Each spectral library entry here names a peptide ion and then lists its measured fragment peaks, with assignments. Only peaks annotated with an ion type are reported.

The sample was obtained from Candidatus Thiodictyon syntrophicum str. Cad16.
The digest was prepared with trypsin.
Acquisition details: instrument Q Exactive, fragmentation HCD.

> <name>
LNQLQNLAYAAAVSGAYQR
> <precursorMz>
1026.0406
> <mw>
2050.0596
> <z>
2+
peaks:
243.108 = 28 = internal-NQ
356.193 = 100 = b3
594.295 = 29 = y5
681.328 = 93 = y6
851.435 = 51 = y8
922.473 = 88 = y9
993.507 = 90 = y10
1156.571 = 83 = y11
1227.611 = 98 = y12
1340.705 = 36 = y13
1454.725 = 35 = y14
Match confidence: 99%

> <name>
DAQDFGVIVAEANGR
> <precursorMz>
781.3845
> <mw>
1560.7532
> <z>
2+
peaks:
120.081 = 6 = imm(F)
159.076 = 7 = a2
187.072 = 14 = b2
244.093 = 21 = internal-QD
315.130 = 12 = b3
320.124 = 8 = internal-DFG
346.184 = 8 = y3
417.222 = 23 = y4
430.157 = 20 = b4
546.264 = 21 = y5
617.301 = 35 = y6
716.370 = 66 = y7
733.316 = 14 = b7
829.453 = 95 = y8
928.523 = 25 = y9
985.544 = 100 = y10
1132.608 = 25 = y11
1247.642 = 24 = y12
Match confidence: 99%